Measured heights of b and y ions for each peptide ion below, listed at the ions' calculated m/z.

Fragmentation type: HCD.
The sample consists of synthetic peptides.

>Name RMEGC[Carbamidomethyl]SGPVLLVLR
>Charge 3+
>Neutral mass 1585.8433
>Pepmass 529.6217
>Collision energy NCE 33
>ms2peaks
613.440   999 y5
778.297   962 b7
500.355   785 y4
387.271   369 y3
809.561   365 y7
712.508   320 y6
175.119   313 y1
974.418   231 b9
405.284   173 y7(2+)
634.244   127 b5
288.203   110 y2
721.276   89 b6
866.582   82 y8
417.191   76 b3
1087.502   57 b10
953.614   49 y9
438.179   45 b8(2+)
389.652   45 b7(2+)
487.713   30 b9(2+)
288.149   28 b2
317.625   20 b5(2+)
361.141   16 b6(2+)
307.223   13 y5(2+)
250.681   13 y4(2+)
1200.586   9 b11
//

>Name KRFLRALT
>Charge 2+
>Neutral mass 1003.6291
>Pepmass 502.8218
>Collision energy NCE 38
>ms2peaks
720.440   999 y6
351.232   798 b5(2+)
120.066   744 y1
386.751   489 b6(2+)
443.293   422 b7(2+)
438.774   308 y7(2+)
285.203   288 b2
573.372   247 y5
233.150   121 y2
545.356   116 b4
460.288   74 y4
//

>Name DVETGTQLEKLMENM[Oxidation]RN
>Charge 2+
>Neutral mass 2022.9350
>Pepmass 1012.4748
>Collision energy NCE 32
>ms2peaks
923.407   999 y7
840.906   681 y14(2+)
810.323   594 y6
215.103   491 b2
905.427   428 y15(2+)
1051.502   390 y8
550.240   365 y4
679.283   328 y5
1180.545   319 y9
1214.626   313 b11
344.145   289 b3
954.961   270 y16(2+)
790.382   265 y13(2+)
946.448   224 b16(2+)
1293.629   222 y10
//

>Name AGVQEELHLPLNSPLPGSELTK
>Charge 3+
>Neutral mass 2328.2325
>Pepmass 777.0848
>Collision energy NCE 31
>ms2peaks
731.393   999 y7
941.530   421 y9
977.505   264 b9
228.134   228 b3
366.200   226 y7(2+)
147.113   208 y1
864.421   152 b8
651.346   134 b12(2+)
1028.562   133 y10
694.862   131 b13(2+)
1255.689   116 y12
987.531   113 y18(2+)
844.477   107 y8
1352.742   104 y13
471.269   102 y9(2+)
537.783   90 b10(2+)
594.325   90 b11(2+)
1301.685   88 b12
1051.560   78 y19(2+)
676.875   76 y13(2+)
733.417   64 y14(2+)
634.341   64 y6
356.193   59 b4
489.256   58 b9(2+)
485.235   57 b5
727.362   47 b7
129.066   42 b2
248.160   41 y2
//

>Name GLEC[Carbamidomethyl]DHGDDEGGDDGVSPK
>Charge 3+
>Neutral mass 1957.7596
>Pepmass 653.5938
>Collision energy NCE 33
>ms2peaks
244.166   999 y2
331.198   764 y3
894.834   665 y17(2+)
831.384   614 y9
487.287   502 y5
171.113   501 b2
602.314   334 y6
147.113   302 y1
774.363   284 y8
830.313   243 y16(2+)
692.784   205 y14(2+)
999.347   145 b9
717.341   142 y7
1247.502   140 y13
750.298   132 y15(2+)
430.266   119 y4
960.427   108 y10
1128.390   88 b10
1075.454   77 y11
//

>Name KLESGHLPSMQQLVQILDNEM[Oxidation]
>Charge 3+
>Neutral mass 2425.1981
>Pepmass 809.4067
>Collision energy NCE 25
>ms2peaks
774.914   999 b14(2+)
895.485   921 b16(2+)
838.943   909 b15(2+)
725.380   738 b13(2+)
166.053   731 y1
952.027   700 b17(2+)
1131.083   511 b20(2+)
668.838   431 b12(2+)
1009.541   323 b18(2+)
637.250   319 y5
524.166   268 y4
765.425   260 b7
295.096   221 y2
878.392   218 y7
1066.562   207 b19(2+)
409.139   183 y3
604.808   169 b11(2+)
750.334   164 y6
540.779   62 b10(2+)
652.341   59 b6
977.461   57 y8
475.259   54 b9(2+)
371.229   28 b3
1080.551   27 b10
1208.609   24 b11
383.216   24 b7(2+)
326.674   18 b6(2+)
//

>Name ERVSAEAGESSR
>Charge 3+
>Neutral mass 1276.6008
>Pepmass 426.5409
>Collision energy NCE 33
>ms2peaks
535.247   999 y5
672.331   867 b6
349.183   638 y3
543.289   523 b5
606.284   470 y6
175.119   369 y1
478.226   220 y4
472.251   133 b4
743.368   119 b7
800.390   113 b8
//